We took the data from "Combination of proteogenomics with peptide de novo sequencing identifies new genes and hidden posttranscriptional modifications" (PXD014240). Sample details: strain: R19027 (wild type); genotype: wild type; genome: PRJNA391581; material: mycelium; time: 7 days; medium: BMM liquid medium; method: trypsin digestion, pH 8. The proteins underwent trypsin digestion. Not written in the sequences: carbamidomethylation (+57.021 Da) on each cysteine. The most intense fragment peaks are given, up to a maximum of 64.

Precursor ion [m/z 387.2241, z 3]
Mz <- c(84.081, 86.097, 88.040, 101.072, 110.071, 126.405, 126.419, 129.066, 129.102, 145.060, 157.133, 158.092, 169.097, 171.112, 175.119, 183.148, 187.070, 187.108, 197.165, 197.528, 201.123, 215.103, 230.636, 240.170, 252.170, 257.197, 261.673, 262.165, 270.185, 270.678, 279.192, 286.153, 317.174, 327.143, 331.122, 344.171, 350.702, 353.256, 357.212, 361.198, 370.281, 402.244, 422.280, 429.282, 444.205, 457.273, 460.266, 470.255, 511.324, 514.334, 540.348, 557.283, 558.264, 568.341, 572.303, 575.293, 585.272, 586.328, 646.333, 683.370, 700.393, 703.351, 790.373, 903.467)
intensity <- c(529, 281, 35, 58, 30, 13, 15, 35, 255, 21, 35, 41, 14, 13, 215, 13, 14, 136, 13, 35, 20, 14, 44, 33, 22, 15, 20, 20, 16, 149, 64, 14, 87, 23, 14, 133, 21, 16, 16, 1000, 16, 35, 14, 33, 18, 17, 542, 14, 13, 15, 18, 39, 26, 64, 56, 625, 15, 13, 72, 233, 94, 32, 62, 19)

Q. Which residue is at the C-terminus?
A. Arginine [R].

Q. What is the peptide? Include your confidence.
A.
  KKLSGADVWR 99%

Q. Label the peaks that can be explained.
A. 361.198 = y2; 575.293 = y4; 460.266 = y3; 84.081 = immonium K-17; 86.097 = immonium L/I; 129.102 = b2^2+; 683.370 = b7-17; 175.119 = y1; 187.108 = int DV-28; 344.171 = y2-17; 700.393 = b7; 646.333 = y5; 568.341 = b6-17; 101.072 = int GA-28; 230.636 = y3^2+; 158.092 = y1-17; 557.283 = y4-18; 88.040 = immonium D; 129.066 = int GA; 240.170 = b2-17; 703.351 = y6; 558.264 = y4-17; 350.702 = b7^2+; 145.060 = int SG; 201.123 = int LS; 903.467 = y8; 370.281 = b3; 353.256 = b3-17; 257.197 = b2; 514.334 = b5; 331.122 = int SGAD; 286.153 = int VW; 215.103 = int DV; 187.070 = int AD